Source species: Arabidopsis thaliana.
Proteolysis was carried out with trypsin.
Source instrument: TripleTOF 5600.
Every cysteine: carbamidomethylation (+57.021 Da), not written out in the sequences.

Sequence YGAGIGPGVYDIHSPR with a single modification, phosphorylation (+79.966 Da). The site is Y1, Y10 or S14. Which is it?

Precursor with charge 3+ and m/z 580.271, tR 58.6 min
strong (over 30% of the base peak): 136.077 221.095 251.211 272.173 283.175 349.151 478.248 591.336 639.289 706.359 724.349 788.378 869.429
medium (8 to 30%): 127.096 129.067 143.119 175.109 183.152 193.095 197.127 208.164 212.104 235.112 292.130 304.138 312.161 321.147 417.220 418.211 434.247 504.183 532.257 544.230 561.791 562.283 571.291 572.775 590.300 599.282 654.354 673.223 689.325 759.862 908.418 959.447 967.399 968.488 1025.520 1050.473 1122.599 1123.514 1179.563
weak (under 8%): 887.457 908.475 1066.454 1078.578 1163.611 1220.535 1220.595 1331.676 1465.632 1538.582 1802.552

S14 carries the modification: YGAGIGPGVYDIHS[+79.9663]PR. Evidence: y(5) at 689.325 and b(11) at 1050.473. Fits S14. Does not fit Y10. The observation of b(2) at 221.095, b(4) at 349.151 and y(11)^2 at 639.289 is consistent with S14 and inconsistent with Y1.

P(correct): 0.99
Annotated peaks:
  272.173 y(2)
  689.325 y(5)
  967.399 y(7)
  1066.454 y(8)
  1123.514 y(9)
  1220.535 y(10)
  639.289 y(11)^2
  724.349 y(13)^2
  759.862 y(14)^2
  788.378 y(15)^2
  221.095 b(2)
  292.130 b(3)
  349.151 b(4)
  1050.473 b(11)
  478.248 y(4)-H3PO4
  591.336 y(5)-H3PO4
  706.359 y(6)-H3PO4
  869.429 y(7)-H3PO4
  968.488 y(8)-H3PO4
  1025.520 y(9)-H3PO4
  561.791 y(10)-H3PO4^2
  590.300 y(11)-H3PO4^2
  193.095 a(2)
  129.067 internal-GA
  212.104 internal-GPG
  136.077 immonium Y